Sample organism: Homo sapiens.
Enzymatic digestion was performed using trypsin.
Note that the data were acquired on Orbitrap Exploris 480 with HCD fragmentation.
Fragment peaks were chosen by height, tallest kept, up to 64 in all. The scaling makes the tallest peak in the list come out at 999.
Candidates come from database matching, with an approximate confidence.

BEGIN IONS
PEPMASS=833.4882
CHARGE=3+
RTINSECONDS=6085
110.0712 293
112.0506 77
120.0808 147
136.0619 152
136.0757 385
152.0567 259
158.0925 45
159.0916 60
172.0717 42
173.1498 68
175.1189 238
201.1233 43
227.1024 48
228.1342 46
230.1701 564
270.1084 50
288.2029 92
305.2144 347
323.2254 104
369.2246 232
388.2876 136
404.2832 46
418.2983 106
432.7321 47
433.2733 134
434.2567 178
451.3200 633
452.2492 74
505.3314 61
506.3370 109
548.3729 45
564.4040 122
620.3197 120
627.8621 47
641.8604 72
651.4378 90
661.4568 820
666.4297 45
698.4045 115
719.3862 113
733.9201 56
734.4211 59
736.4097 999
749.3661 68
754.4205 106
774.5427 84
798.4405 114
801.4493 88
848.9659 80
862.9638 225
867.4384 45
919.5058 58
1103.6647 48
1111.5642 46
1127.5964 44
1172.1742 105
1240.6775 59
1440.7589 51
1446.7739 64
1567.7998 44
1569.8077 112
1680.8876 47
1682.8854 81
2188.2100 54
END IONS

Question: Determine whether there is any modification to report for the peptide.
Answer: Yes, specifically a TMTpro tag on the N-terminus, a TMTpro tag on K6 and a TMTpro tag on K14.

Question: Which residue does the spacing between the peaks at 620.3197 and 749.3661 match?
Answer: The gap equals 129.0464 and corresponds to glutamate (E), which has a residue mass of 129.0426.

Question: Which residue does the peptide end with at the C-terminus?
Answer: Residue: lysine (K).

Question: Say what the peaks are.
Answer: 305.2144 -> tag ion, 434.2567 -> b1, 451.3200 -> y1, 564.4040 -> y2, 620.3197 -> b3, 641.8604 -> b6²⁺, 661.4568 -> y3, 698.4045 -> b7²⁺, 733.9201 -> b8²⁺, 734.4211 -> b8²⁺+i, 749.3661 -> b4, 774.5427 -> y4, 798.4405 -> b9²⁺, 862.9638 -> b10²⁺, 919.5058 -> b11²⁺, 1103.6647 -> y7

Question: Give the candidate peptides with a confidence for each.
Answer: [TMTpro]-EADETK[TMTpro]LAEEIPLK[TMTpro]
Match confidence: 99%

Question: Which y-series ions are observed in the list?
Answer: y1, y2, y3, y4 and y7.

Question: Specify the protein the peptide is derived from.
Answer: Insulin-like growth factor 2 mRNA-binding protein 2 (IGF2BP2, Q9Y6M1), residues 265 to 278.

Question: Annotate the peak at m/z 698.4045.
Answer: m/z: 698.4045 | Ion: b7²⁺ | Description: the first 7 residues (EADETKL), charge 2+